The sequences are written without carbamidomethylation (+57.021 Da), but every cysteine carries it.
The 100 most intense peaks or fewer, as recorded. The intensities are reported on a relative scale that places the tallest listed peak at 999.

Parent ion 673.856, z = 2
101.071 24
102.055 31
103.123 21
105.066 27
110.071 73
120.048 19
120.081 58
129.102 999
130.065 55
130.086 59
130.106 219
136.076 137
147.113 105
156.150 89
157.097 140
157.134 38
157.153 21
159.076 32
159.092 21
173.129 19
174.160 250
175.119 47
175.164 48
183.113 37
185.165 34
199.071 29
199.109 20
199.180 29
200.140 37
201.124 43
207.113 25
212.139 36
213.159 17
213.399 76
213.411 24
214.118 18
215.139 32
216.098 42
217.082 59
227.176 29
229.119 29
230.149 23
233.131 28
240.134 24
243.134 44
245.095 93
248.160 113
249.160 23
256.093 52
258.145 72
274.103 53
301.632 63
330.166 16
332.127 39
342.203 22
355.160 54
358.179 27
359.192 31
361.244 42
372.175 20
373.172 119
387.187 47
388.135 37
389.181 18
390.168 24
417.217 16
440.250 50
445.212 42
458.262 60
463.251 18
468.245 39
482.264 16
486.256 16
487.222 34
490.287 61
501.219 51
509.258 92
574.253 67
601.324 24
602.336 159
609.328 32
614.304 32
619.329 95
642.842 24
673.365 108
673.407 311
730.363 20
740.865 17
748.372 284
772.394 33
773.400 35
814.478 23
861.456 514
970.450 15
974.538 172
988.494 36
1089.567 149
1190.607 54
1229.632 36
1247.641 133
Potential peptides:
#1 VGTDILEEEITK | 0.99
Modified residues: none; Theoretical neutral mass: 1345.6977 Da; Intensity explained: 60%; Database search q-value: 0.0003; Observed mass: 1345.697 Da
Ion assignments:
mz,ion
147.11,y1
248.16,y2
361.24,y3
490.29,y4
619.33,y5
748.37,y6
861.46,y7
974.54,y8
1089.57,y9
1190.61,y10
1247.64,y11
157.10,b2
258.15,b3
373.17,b4
486.26,b5
130.09,y1-NH3
601.32,y5-H2O
730.36,y6-H2O
1229.63,y11-H2O
240.13,b3-H2O
355.16,b4-H2O
468.25,b5-H2O
129.10,a2
230.15,a3
458.26,a5
159.08,internal GT
199.07,internal TD-H2O
199.18,internal IL-CO
201.12,internal DI-CO
215.14,internal IT
217.08,internal TD
227.18,internal IL
229.12,internal DI
243.13,internal LE
256.09,internal GTD-H2O
274.10,internal GTD
330.17,internal TDI
342.20,internal DIL
372.18,internal LEE
387.19,internal GTDI
388.14,internal EEE
501.22,internal LEEE
102.06,E immonium
130.11,a2 isotope

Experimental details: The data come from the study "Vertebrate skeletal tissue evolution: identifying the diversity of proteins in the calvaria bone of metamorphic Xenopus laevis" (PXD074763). Derived from Xenopus laevis. Recorded for this sample: material: calvaria bone (frontoparietal); time: stage NF60 (metamorphic tadpole). For digestion, trypsin was used. Instrument used: Q Exactive HF-X. Where isotope peaks gave a fragment's charge, it was converted to its singly charged m/z.